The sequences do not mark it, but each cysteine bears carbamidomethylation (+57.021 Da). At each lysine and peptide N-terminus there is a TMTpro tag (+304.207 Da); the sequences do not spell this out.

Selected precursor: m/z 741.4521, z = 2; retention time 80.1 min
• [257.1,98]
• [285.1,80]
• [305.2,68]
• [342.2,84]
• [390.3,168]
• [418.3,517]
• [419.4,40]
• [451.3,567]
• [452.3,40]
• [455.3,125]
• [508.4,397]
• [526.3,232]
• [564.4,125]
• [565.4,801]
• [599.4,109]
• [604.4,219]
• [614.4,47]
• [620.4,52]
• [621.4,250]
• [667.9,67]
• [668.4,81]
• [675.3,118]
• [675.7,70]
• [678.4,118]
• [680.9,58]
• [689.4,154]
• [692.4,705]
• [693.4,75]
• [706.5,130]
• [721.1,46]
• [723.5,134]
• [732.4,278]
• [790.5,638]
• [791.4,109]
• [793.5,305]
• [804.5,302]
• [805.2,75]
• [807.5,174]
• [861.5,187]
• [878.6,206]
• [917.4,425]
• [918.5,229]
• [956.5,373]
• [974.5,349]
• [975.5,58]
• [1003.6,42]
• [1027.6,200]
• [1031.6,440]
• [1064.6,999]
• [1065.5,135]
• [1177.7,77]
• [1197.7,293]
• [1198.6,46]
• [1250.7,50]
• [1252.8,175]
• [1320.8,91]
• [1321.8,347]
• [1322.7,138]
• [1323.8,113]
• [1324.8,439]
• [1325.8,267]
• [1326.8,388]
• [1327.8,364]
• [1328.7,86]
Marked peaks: y1 +K at 451.3, y2 +I at 564.4, y3 +G at 621.4, y4 +A at 692.4, y5 +D at 807.5, y6 +A at 878.6, y7 +W at 1064.6, b1 +I at 418.3, b2 +W at 604.4, b3 +A at 675.3, b4 +D at 790.5, b5 +A at 861.5, b7 +GI at 1031.6, a1 at 390.3, a7 at 1003.6, prec-H2O^2 at 732.4, b1 13C at 419.4, y1 13C at 452.3, y4 13C at 693.4, b4 13C at 791.4, y7 13C at 1065.5
Best match: IWADAGIK
Certainty: confident, 99%
Molecular formula: C57[13C]14H114N12[15N]4O17 | Error: -0.2 ppm | Matched intensity: 43% | Bond coverage: 7 of 7 | Source protein: Putative sugar transporter sugar binding protein (KY5_5359, A0A291QFS3) | Taxon: Streptomyces formicae | Measured neutral mass: 1480.890 Da

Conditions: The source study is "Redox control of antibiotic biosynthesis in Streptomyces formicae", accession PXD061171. Taxon: Streptomyces formicae. Conditions of this sample: material: whole-cell biomass; medium: SFM agar; time: 5 days growth. Digestion of the proteins employed trypsin. Instrument and fragmentation method: Orbitrap Eclipse, CID. Fragment m/z values are accurate only to about 0.5.